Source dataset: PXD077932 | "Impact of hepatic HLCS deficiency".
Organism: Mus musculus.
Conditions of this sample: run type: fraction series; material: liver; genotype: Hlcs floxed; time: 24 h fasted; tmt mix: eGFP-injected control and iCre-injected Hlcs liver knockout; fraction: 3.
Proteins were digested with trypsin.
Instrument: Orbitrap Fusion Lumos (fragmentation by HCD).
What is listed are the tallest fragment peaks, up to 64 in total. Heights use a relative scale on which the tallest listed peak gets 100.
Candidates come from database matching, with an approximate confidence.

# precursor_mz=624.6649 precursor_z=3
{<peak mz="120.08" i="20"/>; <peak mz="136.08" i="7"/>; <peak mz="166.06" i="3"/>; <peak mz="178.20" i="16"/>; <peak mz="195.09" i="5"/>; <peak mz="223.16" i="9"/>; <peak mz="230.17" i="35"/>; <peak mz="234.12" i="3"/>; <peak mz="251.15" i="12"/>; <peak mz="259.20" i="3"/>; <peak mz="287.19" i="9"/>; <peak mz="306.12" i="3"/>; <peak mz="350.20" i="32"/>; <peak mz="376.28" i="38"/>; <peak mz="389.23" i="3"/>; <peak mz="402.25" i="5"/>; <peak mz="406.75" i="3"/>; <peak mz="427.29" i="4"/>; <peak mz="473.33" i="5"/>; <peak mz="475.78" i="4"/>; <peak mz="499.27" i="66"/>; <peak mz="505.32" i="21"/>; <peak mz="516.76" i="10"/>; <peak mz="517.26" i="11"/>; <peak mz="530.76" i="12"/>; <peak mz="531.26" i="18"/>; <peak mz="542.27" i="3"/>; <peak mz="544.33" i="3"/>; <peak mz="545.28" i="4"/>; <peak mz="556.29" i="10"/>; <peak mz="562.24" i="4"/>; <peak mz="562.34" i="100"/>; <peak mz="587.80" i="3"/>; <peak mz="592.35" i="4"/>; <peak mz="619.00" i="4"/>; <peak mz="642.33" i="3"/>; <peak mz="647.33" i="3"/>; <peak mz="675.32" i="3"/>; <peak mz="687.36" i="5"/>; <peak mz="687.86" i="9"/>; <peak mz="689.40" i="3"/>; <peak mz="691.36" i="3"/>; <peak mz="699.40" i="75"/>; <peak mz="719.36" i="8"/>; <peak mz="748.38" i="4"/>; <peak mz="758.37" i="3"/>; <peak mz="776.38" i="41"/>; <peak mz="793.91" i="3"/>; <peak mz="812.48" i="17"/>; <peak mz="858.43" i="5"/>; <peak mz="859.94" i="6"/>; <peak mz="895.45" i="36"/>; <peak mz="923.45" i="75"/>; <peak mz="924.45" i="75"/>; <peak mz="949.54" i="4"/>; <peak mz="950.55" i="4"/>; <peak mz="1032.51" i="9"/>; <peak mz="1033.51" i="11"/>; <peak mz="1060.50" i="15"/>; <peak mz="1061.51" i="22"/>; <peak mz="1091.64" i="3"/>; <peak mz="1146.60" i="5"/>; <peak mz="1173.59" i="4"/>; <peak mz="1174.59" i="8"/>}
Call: (+229.16)-GPN(+0.98)GYGFHLHGEK(+229.16) [very strong]
Modified residues: a TMT 6/10/11-plex tag on the N-terminus, deamidation on N3 and a TMT 6/10/11-plex tag on K13; Elemental formula: C80[13C]8H128N20[15N]2O23; Bond coverage: 11 of 12; Measured neutral mass: 1870.973 Da; Order not shown by the fragments: P2-N3
Annotation:
562.34 → y3
924.45 → b7 iso1
923.45 → b7
699.40 → y4
499.27 → b3
776.38 → b6
376.28 → y1
895.45 → a7
230.17 → intact tag
350.20 → y4^2
505.32 → y2
120.08 → immonium F
812.48 → y5
1060.50 → b8
251.15 → internal HL
530.76 → b8^2
1033.51 → a8 iso1
556.29 → b4
223.16 → internal HL-CO
287.19 → b1
1032.51 → a8
719.36 → b5
136.08 → immonium Y
195.09 → internal HG
687.36 → y10^2
748.38 → a6
950.55 → y6 iso1
949.54 → y6
1173.59 → b9
619.00 → precursor-NH3^3
691.36 → a5
758.37 → b6-H2O
406.75 → y5^2
259.20 → a1
544.33 → y3-H2O